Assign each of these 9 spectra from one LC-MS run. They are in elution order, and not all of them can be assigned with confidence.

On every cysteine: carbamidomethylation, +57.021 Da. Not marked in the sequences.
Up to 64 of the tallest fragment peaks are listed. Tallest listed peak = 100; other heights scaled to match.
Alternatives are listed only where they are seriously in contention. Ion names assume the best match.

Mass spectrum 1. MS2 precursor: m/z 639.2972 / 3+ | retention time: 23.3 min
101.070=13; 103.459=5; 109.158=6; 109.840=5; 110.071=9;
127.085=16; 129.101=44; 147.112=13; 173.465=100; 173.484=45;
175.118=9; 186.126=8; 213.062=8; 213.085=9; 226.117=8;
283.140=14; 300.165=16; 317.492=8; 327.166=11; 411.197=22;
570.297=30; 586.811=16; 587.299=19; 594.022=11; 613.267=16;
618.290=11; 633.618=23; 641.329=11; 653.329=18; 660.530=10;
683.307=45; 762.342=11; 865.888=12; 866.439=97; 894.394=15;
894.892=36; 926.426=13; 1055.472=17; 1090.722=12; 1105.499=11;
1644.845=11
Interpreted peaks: 175.118 (y1 +R), 683.307 (y6), 926.426 (y8 +DK), 1055.472 (y9 +E), 865.888 (y15^2), 894.394 (y16^2 +G), 186.126 (b2 +KG), 762.342 (b7), 1105.499 (b10 +VED), 633.618 (precursor-NH3^3), 300.165 (internal KGN)
Top candidate: KGTVECSVEDKGNSSYR
Assignment confidence: almost certain, 99%
Other candidates: none
Precursor error: -2.3 ppm | Backbone bonds with an ion: 8 of 16 | Measured neutral mass: 1914.870 Da
Probable second peptide in the scan: GPQQPQAPPSNR, 2+, precursor 638.82. Ions: 283.140 (b3), 411.197 (b4), 570.297 (y5), 866.439 (y8)

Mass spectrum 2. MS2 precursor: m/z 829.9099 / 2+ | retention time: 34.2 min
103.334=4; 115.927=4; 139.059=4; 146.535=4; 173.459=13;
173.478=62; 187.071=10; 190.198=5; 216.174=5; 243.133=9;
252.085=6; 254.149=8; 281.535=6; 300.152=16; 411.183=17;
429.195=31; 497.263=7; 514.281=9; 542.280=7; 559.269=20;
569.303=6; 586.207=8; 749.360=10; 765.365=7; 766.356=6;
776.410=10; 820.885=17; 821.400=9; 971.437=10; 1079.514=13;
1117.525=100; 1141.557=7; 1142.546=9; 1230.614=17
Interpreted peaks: 776.410 (y6), 1117.525 (y9 +PED), 559.269 (y9^2), 1230.614 (y10 +L), 187.071 (b2 +EG), 300.152 (b3 +L), 429.195 (b4 +E), 542.280 (b5 +L), 411.183 (b4-H2O), 514.281 (a5), 243.133 (internal LE)
Top candidate: EGLELPEDEDEKKK
Assignment confidence: highly likely, 90%
Other candidates: none
Precursor error: +0.4 ppm | Backbone bonds with an ion: 5 of 13 | Protein: Heat shock protein HSP 90-beta (H4Q32_015193, A0ABQ8LNT0) | Protein's organism: Labeo rohita | Measured neutral mass: 1657.805 Da

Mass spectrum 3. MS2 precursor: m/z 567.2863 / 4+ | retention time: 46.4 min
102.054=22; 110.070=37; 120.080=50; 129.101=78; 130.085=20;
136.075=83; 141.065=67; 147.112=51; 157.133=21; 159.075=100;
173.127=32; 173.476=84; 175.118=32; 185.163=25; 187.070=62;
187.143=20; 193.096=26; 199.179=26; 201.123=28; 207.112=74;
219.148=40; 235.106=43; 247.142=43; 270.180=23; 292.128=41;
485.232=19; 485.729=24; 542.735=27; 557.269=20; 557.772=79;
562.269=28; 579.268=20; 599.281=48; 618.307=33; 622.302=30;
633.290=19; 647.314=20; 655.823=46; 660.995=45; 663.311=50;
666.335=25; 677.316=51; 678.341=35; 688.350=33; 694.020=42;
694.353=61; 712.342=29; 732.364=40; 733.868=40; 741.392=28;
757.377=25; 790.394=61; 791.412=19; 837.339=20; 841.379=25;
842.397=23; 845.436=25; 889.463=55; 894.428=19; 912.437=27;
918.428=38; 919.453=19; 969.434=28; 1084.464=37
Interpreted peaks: 147.112 (y1 +K), 757.377 (y7), 894.428 (y8 +H), 618.307 (y11^2 +INN), 732.364 (y13^2 +DI), 660.995 (y17^3), 694.020 (y18^3 +V), 187.070 (b2 +GE), 918.428 (b8), 129.101 (y1-H2O), 130.085 (y1-NH3), 666.335 (y12-NH3^2), 159.075 (a2), 102.054 (Imm-E), 110.070 (Imm-H), 120.080 (Imm-F), 694.353 (y18^3 13C)
Top candidate: GEVVRDFDIINNHDGTHTVK
Assignment confidence: highly likely, 90%
Other candidates: none
Precursor error: +1.0 ppm | Backbone bonds with an ion: 8 of 19 | Measured neutral mass: 2265.116 Da

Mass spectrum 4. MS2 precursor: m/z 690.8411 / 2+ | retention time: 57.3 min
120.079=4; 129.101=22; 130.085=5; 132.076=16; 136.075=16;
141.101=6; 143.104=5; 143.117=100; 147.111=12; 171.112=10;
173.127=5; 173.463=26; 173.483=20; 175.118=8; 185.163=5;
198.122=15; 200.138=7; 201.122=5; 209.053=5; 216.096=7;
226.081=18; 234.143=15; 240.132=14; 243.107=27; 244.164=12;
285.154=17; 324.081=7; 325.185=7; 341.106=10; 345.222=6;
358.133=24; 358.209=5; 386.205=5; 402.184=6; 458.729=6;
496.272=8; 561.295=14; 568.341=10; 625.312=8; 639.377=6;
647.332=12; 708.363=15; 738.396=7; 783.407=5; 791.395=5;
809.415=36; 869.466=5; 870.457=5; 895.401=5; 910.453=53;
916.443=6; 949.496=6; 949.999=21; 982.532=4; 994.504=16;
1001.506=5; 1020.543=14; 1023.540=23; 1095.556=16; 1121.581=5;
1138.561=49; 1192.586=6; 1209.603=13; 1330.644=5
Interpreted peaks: 175.118 (y1 +R), 345.222 (y3 +VA), 561.295 (y5 +SE), 708.363 (y6 +F), 809.415 (y7 +T), 910.453 (y8 +T), 1023.540 (y9 +L), 1138.561 (y10 +D), 243.107 (b2 +NQ), 358.133 (b3 +D), 791.395 (y7-H2O), 226.081 (b2-NH3), 341.106 (b3-NH3), 120.079 (Imm-F)
Top candidate: NQDLTTFSEVAR
Assignment confidence: almost certain, 99%
Other candidates: none
Precursor error: -0.3 ppm | Backbone bonds with an ion: 8 of 11 | Measured neutral mass: 1379.668 Da

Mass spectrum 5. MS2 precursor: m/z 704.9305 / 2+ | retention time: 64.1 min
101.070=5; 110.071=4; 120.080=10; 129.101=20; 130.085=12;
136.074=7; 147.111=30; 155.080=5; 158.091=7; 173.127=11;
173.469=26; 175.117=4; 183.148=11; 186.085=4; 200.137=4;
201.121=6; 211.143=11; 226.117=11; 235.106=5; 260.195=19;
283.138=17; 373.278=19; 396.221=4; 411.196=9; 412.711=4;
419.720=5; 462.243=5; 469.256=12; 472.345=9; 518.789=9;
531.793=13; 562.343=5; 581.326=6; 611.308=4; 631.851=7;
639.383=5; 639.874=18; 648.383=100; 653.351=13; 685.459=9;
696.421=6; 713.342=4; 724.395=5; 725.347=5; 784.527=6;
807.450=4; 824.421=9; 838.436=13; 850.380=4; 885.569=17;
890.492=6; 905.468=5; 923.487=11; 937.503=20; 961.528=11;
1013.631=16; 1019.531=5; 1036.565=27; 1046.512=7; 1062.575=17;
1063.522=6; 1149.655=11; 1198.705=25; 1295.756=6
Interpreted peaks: 147.111 (y1 +K), 260.195 (y2 +I), 373.278 (y3 +L), 472.345 (y4 +V), 685.459 (y6 +NV), 784.527 (y7 +V), 885.569 (y8 +T), 1013.631 (y9 +Q), 1198.705 (y11 +GQ), 1295.756 (y12 +P), 648.383 (y12^2), 211.143 (b2 +IP), 396.221 (b4 +GQ), 724.395 (b7 +QTV), 838.436 (b8 +N), 937.503 (b9 +V), 1036.565 (b10 +V), 1149.655 (b11 +L), 129.101 (y1-H2O), 130.085 (y1-NH3), 562.343 (y10-H2O^2), 639.383 (y12-H2O^2), 639.874 (y12-NH3^2), 183.148 (a2), 155.080 (internal PG), 158.091 (internal GQ-CO), 173.127 (internal TV-CO), 186.085 (internal GQ), 201.121 (internal TV), 283.138 (internal PGQ), 411.196 (internal PGQQ), 611.308 (internal PGQQTV), 101.070 (Imm-Q)
Top candidate: IPGQQTVNVVLIK
Assignment confidence: almost certain, 99%
Other candidates: none
Precursor error: +1.1 ppm | Backbone bonds with an ion: 11 of 12 | Measured neutral mass: 1407.846 Da

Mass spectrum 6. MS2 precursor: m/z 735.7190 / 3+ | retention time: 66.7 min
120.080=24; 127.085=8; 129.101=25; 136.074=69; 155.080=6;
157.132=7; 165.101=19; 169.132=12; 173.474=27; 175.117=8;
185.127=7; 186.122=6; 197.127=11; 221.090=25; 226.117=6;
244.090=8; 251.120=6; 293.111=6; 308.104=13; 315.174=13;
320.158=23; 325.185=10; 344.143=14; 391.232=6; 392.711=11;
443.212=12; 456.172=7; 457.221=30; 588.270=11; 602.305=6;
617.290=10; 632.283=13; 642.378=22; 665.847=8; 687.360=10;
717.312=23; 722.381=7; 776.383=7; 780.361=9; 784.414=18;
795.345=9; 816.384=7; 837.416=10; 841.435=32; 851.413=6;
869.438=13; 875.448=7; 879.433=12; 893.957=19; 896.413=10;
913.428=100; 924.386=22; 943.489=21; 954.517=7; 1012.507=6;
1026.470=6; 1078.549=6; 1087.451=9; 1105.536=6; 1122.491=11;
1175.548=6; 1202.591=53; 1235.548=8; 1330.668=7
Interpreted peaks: 175.117 (y1 +R), 1105.536 (y10), 1202.591 (y11 +P), 665.847 (y12^2 +K), 837.416 (y15^2 +DDI), 893.957 (y16^2 +L), 943.489 (y17^2 +V), 221.090 (b2 +YG), 320.158 (b3 +V), 875.448 (b8), 344.143 (internal LDD), 443.212 (internal VLDD), 136.074 (Imm-Y)
Top candidate: YGVVLDDIKPSSSEELQAVR
Assignment confidence: highly likely, 90%
Other candidates: none
Precursor error: +1.2 ppm | Backbone bonds with an ion: 8 of 19 | Protein: Coatomer subunit epsilon (H4Q32_003787, A0ABQ8MYS0) | Protein's organism: Labeo rohita | Measured neutral mass: 2204.135 Da

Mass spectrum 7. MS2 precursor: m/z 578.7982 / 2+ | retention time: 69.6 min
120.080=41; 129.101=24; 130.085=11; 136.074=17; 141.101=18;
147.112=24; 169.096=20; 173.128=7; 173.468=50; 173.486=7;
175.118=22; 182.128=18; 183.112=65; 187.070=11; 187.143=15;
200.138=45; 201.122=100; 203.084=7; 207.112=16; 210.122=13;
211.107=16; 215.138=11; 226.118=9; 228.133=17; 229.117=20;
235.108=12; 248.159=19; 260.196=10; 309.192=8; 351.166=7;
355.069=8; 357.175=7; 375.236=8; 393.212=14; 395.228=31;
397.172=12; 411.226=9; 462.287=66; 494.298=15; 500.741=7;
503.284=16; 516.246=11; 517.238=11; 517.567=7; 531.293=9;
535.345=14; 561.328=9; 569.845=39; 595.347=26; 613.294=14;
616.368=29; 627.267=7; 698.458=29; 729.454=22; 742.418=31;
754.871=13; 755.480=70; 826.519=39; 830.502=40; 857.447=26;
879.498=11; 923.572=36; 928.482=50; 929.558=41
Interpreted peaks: 147.112 (y1 +K), 248.159 (y2 +T), 395.228 (y3 +F), 494.298 (y4 +V), 595.347 (y5 +T), 742.418 (y6 +F), 857.447 (y7 +D), 928.482 (y8 +A), 229.117 (b2 +EV), 129.101 (y1-H2O), 130.085 (y1-NH3), 211.107 (b2-H2O), 397.172 (b4-H2O), 201.122 (a2), 120.080 (Imm-F)
Top candidate: EVADFTVFTK
Assignment confidence: almost certain, 99%
Other candidates: none
Precursor error: +0.6 ppm | Backbone bonds with an ion: 8 of 9 | Measured neutral mass: 1155.582 Da
Probable second peptide in the scan: FSPAGPILSIR, 2+, precursor 579.34. Ions: 175.118 (y1), 235.108 (b2), 375.236 (y3), 698.458 (y6), 755.480 (y7), 826.519 (y8), 923.572 (y9)

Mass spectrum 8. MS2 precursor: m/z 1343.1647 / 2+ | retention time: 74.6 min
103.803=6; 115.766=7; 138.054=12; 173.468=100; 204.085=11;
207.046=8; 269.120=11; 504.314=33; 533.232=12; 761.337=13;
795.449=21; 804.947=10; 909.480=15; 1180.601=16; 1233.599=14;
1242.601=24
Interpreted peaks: 504.314 (y4), 795.449 (y7 +PGH), 909.480 (y8 +N), 1180.601 (y11 +GVD), 1233.599 (y23-NH3^2), 533.232 (internal PNGYT)
Top candidate: TTPNGYTLDEAIQTGVDNPGHPFIK
Assignment confidence: about even, 60%
Other candidates: something unlisted - about even, 40%
Measured neutral mass: 2684.315 Da

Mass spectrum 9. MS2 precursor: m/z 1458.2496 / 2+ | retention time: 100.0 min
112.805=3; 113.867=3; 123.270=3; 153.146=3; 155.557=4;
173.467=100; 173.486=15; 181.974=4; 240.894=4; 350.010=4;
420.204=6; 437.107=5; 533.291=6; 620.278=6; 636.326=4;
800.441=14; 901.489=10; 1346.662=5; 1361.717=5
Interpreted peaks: 420.204 (y4), 533.291 (y5 +L), 800.441 (y8 +PGI), 901.489 (y9 +T), 620.278 (b5), 636.326 (internal PNPVLD)
Top candidate: FICAQMPNPVLDSISIIDTPGILSGEK
Assignment confidence: about even, 60%
Other candidates: something unlisted - about even, 40%
Measured neutral mass: 2914.485 Da

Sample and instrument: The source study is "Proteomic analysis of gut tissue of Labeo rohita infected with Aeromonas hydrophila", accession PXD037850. The sample derives from Labeo rohita. Recorded for this sample: material: intestine tissue; treatment: vehicle (PBS injection); time: 48 hours post infection. The protein sample was treated with trypsin for digestion. Acquired on Orbitrap Fusion with HCD.